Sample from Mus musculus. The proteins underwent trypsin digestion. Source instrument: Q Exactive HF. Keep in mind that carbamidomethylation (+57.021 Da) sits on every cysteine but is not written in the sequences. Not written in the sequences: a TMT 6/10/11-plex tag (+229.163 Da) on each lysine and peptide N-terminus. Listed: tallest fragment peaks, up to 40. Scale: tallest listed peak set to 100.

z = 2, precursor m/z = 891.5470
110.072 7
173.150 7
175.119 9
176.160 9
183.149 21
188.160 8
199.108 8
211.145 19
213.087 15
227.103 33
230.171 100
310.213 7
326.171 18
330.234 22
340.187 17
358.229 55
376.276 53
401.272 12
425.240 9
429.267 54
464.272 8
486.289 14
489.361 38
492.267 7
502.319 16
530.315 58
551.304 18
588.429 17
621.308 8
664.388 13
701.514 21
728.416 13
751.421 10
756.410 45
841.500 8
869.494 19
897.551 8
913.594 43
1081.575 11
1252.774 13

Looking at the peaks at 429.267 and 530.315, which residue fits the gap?
The two peaks differ by 101.048; this matches threonine (T), residue mass 101.048.

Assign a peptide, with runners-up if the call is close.
QATPEIPDIVLK (firm, 99%)

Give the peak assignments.
376.276: y(1); 489.361: y(2); 588.429: y(3); 701.514: y(4); 913.594: y(6); 1252.774: y(9); 358.229: b(1); 429.267: b(2); 530.315: b(3); 756.410: b(5); 869.494: b(6); 1081.575: b(8); 330.234: a(1); 401.272: a(2); 502.319: a(3); 728.416: a(5); 841.500: a(6); 183.149: IP-CO internal; 199.108: TP internal; 211.145: IP internal; 213.087: PD internal; 227.103: PE internal; 326.171: IPD internal; 340.187: PEI internal; 425.240: PDIV internal; 230.171: tag ion

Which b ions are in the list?
b1, b2, b3, b5, b6 and b8.

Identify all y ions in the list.
y1, y2, y3, y4, y6 and y9.